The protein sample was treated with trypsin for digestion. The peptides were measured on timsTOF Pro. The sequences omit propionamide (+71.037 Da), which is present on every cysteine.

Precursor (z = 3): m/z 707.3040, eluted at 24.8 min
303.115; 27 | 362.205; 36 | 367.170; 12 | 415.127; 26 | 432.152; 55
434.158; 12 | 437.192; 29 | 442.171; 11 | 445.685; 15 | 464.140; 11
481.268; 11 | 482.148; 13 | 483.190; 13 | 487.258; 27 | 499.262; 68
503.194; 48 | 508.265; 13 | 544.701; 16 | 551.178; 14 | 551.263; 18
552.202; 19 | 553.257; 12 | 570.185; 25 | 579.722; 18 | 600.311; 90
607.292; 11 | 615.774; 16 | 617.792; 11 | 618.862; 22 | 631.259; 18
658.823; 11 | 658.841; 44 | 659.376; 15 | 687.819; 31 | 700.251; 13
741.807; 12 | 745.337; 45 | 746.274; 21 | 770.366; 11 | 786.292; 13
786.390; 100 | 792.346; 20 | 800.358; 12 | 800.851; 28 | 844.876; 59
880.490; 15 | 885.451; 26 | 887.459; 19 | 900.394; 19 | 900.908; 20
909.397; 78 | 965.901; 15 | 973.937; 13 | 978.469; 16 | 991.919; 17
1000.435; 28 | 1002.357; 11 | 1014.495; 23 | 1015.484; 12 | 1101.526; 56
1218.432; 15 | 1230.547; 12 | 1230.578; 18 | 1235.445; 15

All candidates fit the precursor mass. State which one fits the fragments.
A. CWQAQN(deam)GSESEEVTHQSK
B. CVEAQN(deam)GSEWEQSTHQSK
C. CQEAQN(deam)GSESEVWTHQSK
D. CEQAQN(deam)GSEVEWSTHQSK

Choose C, CQEAQN(deam)GSESEVWTHQSK.

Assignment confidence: confident
Peaks accounted for: 362.205 (y3), 499.262 (y4), 600.311 (y5), 786.390 (y6), 885.451 (y7), 1014.495 (y8), 1101.526 (y9), 551.263 (y9^2+), 1230.578 (y10), 687.819 (y12^2+), 745.337 (y13^2+), 844.876 (y15^2+), 909.397 (y16^2+), 303.115 (b2), 432.152 (b3), 503.194 (b4), 631.259 (b5), 746.274 (b6), 1235.445 (b11), 800.358 (y14-H2O^2+), 800.851 (y14-NH3^2+), 900.394 (y16-H2O^2+), 415.127 (b3-NH3), 1002.357 (b9-NH3), 1218.432 (b11-NH3), 367.170 (THQ internal)